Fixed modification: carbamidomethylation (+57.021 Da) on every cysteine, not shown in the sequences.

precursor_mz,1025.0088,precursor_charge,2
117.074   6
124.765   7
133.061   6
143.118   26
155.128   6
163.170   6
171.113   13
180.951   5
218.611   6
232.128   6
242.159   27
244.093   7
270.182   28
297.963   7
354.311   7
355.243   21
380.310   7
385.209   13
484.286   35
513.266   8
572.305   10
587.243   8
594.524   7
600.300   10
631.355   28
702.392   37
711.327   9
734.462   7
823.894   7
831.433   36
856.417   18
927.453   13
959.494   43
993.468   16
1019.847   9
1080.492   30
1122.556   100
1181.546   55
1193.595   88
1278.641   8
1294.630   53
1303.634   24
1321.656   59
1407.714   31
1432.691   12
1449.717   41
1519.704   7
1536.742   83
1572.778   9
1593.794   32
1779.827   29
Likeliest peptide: GIVDQSQQAYQEAFEISK[+8.0142] 0.99
Modifications: a heavy SILAC label on K18 | Theoretical neutral mass: 2047.9942 Da | Error: +4.3 ppm | Bonds covered: 16 of 17 | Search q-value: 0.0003 | From protein: 14-3-3 protein zeta/delta (YWHAZ, P63104) | Protein positions: 140-157
Annotation: a2 143.118; y1 155.128; b2 171.113; y2 242.159; int. DQ 244.093; b3 270.182; y3 355.243; b4 385.209; y4 484.286; b5 513.266; a6 572.305; b6 600.300; y5 631.355; y6 702.392; b7-NH3 711.327; y14-H2O++ 823.894; y7 831.433; b8 856.417; b9 927.453; y8 959.494; y9 1122.556; y10 1193.595; y11-H2O 1303.634; y11 1321.656; y12-NH3 1432.691; y12 1449.717; y13-NH3 1519.704; y13 1536.742; y15 1779.827

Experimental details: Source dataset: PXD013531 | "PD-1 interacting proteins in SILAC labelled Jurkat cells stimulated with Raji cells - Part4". Sample source (organism): Homo sapiens. The study identifies proteins that interact with PD-1 in Jurkat T cells expressing Twin-Strep-tagged PD-1 after contact with SILAC heavy-labelled Raji B cells, expressing or lacking PD-L1, that present the superantigen SEE. Cells were analysed before stimulation and after 2 min of stimulation, in three independent replicates. Sample conditions: strain: Jurkat T cells with heavy-labelled Raji B cells; material: PD-1-OST affinity-purified complexes from cell lysate; extract: Strep-Tactin affinity purification. The protease used was trypsin. Recorded on Orbitrap Fusion Lumos. Fragments with a clear isotope pattern were recalculated as singly charged ions.